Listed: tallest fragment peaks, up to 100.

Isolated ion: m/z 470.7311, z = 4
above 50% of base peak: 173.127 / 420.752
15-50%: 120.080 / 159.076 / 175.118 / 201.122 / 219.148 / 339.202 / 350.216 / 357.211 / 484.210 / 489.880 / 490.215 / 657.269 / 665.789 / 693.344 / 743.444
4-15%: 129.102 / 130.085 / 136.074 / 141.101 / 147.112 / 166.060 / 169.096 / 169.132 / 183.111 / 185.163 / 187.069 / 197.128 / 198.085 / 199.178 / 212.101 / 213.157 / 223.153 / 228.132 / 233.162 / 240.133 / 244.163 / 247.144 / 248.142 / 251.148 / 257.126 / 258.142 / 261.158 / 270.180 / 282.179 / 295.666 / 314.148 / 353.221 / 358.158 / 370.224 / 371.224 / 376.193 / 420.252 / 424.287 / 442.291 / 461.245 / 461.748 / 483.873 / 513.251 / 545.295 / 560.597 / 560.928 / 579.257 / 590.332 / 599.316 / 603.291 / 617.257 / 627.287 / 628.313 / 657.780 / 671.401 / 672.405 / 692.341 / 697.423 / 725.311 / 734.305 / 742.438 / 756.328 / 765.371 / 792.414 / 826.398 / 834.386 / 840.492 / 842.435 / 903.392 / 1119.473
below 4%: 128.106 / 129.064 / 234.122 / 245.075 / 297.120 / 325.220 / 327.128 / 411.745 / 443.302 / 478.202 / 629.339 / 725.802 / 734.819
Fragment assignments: 175.118 y1; 376.193 y3; 513.251 y4; 257.126 y4++; 627.287 y5; 314.148 y5++; 756.328 y6; 903.392 y7; 1119.473 y9; 617.257 y10++; 665.789 y11++; 734.305 y12++; 489.880 y12+++; 560.597 y14+++; 201.122 b2; 657.269 y11-NH3++; 725.311 y12-H2O++; 725.802 y12-NH3++; 183.111 b2-H2O; 282.179 b3-H2O; 173.127 a2; 327.128 internal PND; 350.216 internal VLH; 120.080 Imm-F; 490.215 y12+++ isotope; 560.928 y14+++ isotope
Candidate sequences:
1) SLVLHPNDTFENHSNR: confident, 99%
Elemental formula: C80H122N26O27; Precursor mass error: -1.1 ppm; Explained intensity: 38%; Bonds covered: 11 of 15; Species: Caenorhabditis elegans; Neutral mass: 1878.895 Da; Order taken from the database: S1-L2, V3-L4, D8-T9, S14-N15

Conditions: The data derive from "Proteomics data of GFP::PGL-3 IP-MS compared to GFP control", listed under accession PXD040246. This sample is of Caenorhabditis elegans origin. Recorded for this sample: material: embryos; treatment: heat stress (26 °C); extract: GFP-Trap immunoprecipitation. Cleaved with trypsin. Instrument used: Orbitrap Exploris 480. Fragmentation used: HCD.